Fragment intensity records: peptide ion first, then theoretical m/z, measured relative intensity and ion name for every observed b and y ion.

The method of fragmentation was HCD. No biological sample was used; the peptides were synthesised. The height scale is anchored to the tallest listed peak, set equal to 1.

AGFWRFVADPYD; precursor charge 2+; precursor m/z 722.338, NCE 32
129.066=0.006 (b2); 134.045=0.016 (y1); 276.134=0.020 (b3); 297.108=0.172 (y2); 394.161=0.467 (y3)
432.729=0.013 (b7(2+)); 468.248=0.011 (b8(2+)); 509.188=0.062 (y4); 525.761=0.048 (b9(2+)); 574.288=0.025 (b10(2+))
584.775=0.012 (y9(2+)); 618.315=0.061 (b5); 765.383=0.056 (b6); 864.452=0.138 (b7); 935.489=0.188 (b8)
982.463=0.020 (y8); 1050.516=1.000 (b9); 1147.568=0.053 (b10); 1168.542=0.055 (y9)

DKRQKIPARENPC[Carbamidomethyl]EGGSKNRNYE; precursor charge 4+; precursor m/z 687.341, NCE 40
148.060=0.296 (y1); 244.129=0.052 (b2); 311.124=0.115 (y2); 328.696=0.234 (b5(2+)); 385.179=0.065 (y10(3+))
385.238=0.760 (b6(2+)); 400.230=0.166 (b3); 412.206=0.070 (y6(2+)); 446.253=0.091 (b11(3+)); 455.723=0.086 (y7(2+))
478.604=0.111 (b12(3+)); 512.744=0.226 (y9(2+)); 528.289=0.085 (b4); 547.333=0.099 (b9(2+)); 581.268=0.138 (y4)
611.854=0.309 (b10(2+)); 656.384=0.466 (b5); 668.876=1.000 (b11(2+)); 695.311=0.772 (y5); 705.807=0.059 (y12(2+))
717.402=0.111 (b12(2+)); 769.468=0.191 (b6); 774.733=0.108 (b20(3+)); 812.747=0.077 (b21(3+)); 823.406=0.282 (y6)
861.939=0.182 (b14(2+)); 890.450=0.087 (b15(2+)); 910.438=0.239 (y7); 918.960=0.100 (b16(2+)); 967.459=0.242 (y8)
989.445=0.307 (y17(2+)); 1024.481=0.539 (y9); 1153.523=0.193 (y10)

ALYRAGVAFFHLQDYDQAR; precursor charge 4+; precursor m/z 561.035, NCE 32
175.119=0.064 (y1); 185.128=0.114 (b2); 246.156=0.033 (y2); 374.215=0.193 (y3); 489.242=0.139 (y4)
504.293=0.011 (b4); 504.741=0.008 (y8(2+)); 573.270=0.196 (y9(2+)); 575.330=0.010 (b5); 617.330=0.044 (b11(2+))
631.983=0.036 (y16(3+)); 632.352=0.214 (b6); 646.805=0.107 (y10(2+)); 652.305=0.167 (y5); 686.338=1.000 (y17(3+))
720.339=0.090 (y11(2+)); 724.032=0.232 (y18(3+)); 731.420=0.160 (b7); 755.857=0.155 (y12(2+)); 767.332=0.165 (y6)
795.415=0.062 (b14(2+)); 802.457=0.056 (b8); 833.902=0.022 (y14(2+)); 869.421=0.013 (y15(2+)); 895.390=0.310 (y7)
1008.474=0.291 (y8); 1096.594=0.013 (b10); 1145.533=0.045 (y9)

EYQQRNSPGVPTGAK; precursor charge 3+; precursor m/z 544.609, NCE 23
147.113=0.018 (y1); 237.140=0.233 (y5(2+)); 275.171=0.019 (y3); 286.674=0.007 (y6(2+)); 293.113=0.067 (b2)
363.711=0.875 (y8(2+)); 376.219=0.022 (y4); 407.227=0.108 (y9(2+)); 410.191=0.017 (b6(2+)); 421.172=0.020 (b3)
453.707=0.186 (b7(2+)); 473.272=0.842 (y5); 530.744=0.027 (b9(2+)); 542.299=0.284 (y11(2+)); 572.340=0.056 (y6)
580.278=0.047 (b10(2+)); 606.328=0.487 (y12(2+)); 629.362=0.288 (y7); 670.357=0.562 (y13(2+)); 726.414=1.000 (y8)
751.889=0.047 (y14(2+)); 813.446=0.057 (y9); 819.374=0.022 (b6); 906.406=0.128 (b7); 927.489=0.030 (y10)
1060.481=0.009 (b9); 1159.549=0.006 (b10)

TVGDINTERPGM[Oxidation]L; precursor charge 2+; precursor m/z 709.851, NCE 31
132.102=0.025 (y1); 201.123=0.977 (b2); 258.145=0.195 (b3); 279.137=0.052 (y2); 336.159=0.027 (y3)
373.172=0.519 (b4); 433.212=0.389 (y4); 467.227=0.011 (y8(2+)); 486.256=0.110 (b5); 523.769=0.019 (y9(2+))
589.313=0.215 (y5); 600.299=0.031 (b6); 609.793=0.025 (y11(2+)); 644.304=0.024 (b12(2+)); 659.327=0.031 (y12(2+))
701.346=0.079 (b7); 718.355=0.264 (y6); 819.403=0.380 (y7); 830.389=0.016 (b8); 933.446=0.866 (y8)
986.490=0.187 (b9); 1046.530=0.277 (y9); 1140.564=0.011 (b11); 1161.557=0.103 (y10); 1218.578=1.000 (y11)
1317.647=0.011 (y12)

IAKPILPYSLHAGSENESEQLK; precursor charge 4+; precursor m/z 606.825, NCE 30
147.113=0.218 (y1); 185.128=0.184 (b2); 260.197=0.167 (y2); 313.223=0.045 (b3); 318.726=0.053 (b6(2+))
367.252=0.142 (b7(2+)); 388.255=0.130 (y3); 517.298=0.208 (y4); 523.360=0.494 (b5); 596.951=0.317 (y16(3+))
604.330=1.000 (y5); 636.444=0.691 (b6); 664.807=0.062 (y12(2+)); 704.692=0.054 (y19(3+)); 733.373=0.272 (y6)
764.866=0.195 (y14(2+)); 789.438=0.211 (b15(2+)); 847.416=0.203 (y7); 894.924=0.742 (y16(2+)); 1120.512=0.175 (y10)
1191.549=0.158 (y11); 1328.608=0.044 (y12)

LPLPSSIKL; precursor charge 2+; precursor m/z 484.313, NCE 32
132.102=0.034 (y1); 211.144=0.646 (b2); 260.197=0.176 (y2); 322.703=0.224 (y6(2+)); 324.228=0.081 (b3)
373.281=0.028 (y3); 379.245=0.033 (y7(2+)); 418.766=0.008 (b8(2+)); 421.281=0.007 (b4); 427.771=0.201 (y8(2+))
460.313=0.035 (y4); 508.313=0.005 (b5); 547.345=0.060 (y5); 595.345=0.057 (b6); 644.398=1.000 (y6)
708.429=0.022 (b7); 757.482=0.191 (y7); 836.524=0.016 (b8); 854.535=0.153 (y8)

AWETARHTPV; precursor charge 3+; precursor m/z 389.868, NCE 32
118.086=0.064 (y1); 215.139=1.000 (y2); 258.124=0.109 (b2); 391.219=0.079 (y7(2+)); 455.741=0.062 (y8(2+))
680.384=0.081 (y6); 781.432=0.177 (y7); 910.474=0.127 (y8)

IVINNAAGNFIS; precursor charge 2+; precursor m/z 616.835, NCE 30
106.050=0.305 (y1); 213.160=0.816 (b2); 219.134=0.465 (y2); 326.244=0.096 (b3); 554.330=0.105 (b5)
625.367=0.250 (b6); 696.404=0.199 (b7); 753.425=0.188 (b8); 867.468=0.751 (b9); 1014.537=1.000 (b10)

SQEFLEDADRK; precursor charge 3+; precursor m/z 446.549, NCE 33
147.113=0.065 (y1); 152.111=0.098 (y2(2+)); 209.624=0.010 (y3(2+)); 216.098=0.548 (b2); 245.143=0.177 (y4(2+))
302.656=0.096 (y5(2+)); 303.214=0.359 (y2); 345.140=0.177 (b3); 367.177=0.105 (y6(2+)); 418.241=0.215 (y3)
423.719=0.329 (y7(2+)); 489.278=0.550 (y4); 492.209=0.065 (b4); 497.254=0.198 (y8(2+)); 561.775=0.110 (y9(2+))
604.305=1.000 (y5); 733.348=0.970 (y6); 846.432=0.428 (y7); 993.500=0.051 (y8)

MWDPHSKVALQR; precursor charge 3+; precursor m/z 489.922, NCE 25
175.119=0.009 (y1); 318.127=0.103 (b2); 401.251=0.033 (y7(2+)); 416.262=0.026 (y3); 433.154=0.109 (b3)
469.780=0.140 (y8(2+)); 487.299=0.064 (y4); 491.234=0.009 (b8(2+)); 518.307=1.000 (y9(2+)); 575.820=0.403 (y10(2+))
586.367=0.056 (y5); 668.860=0.774 (y11(2+)); 714.462=0.027 (y6); 801.494=0.066 (y7)

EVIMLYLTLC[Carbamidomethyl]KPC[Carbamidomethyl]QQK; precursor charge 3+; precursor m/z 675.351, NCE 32
138.089=0.023 (y2(2+)); 147.113=0.209 (y1); 229.118=0.634 (b2); 275.171=0.097 (y2); 342.202=0.404 (b3)
394.708=0.025 (y6(2+)); 403.230=0.064 (y3); 474.723=0.088 (y7(2+)); 531.265=0.166 (y8(2+)); 563.261=0.048 (y4)
581.789=0.452 (y9(2+)); 638.331=0.535 (y10(2+)); 660.313=1.000 (y5); 719.863=0.875 (y11(2+)); 731.396=0.028 (b12(2+))
776.405=0.688 (y12(2+)); 788.408=0.288 (y6); 811.411=0.020 (b13(2+)); 841.925=0.499 (y13(2+)); 898.467=0.290 (y14(2+))
948.439=0.502 (y7); 1061.523=0.318 (y8); 1162.571=0.490 (y9); 1275.655=0.181 (y10); 1438.718=0.075 (y11)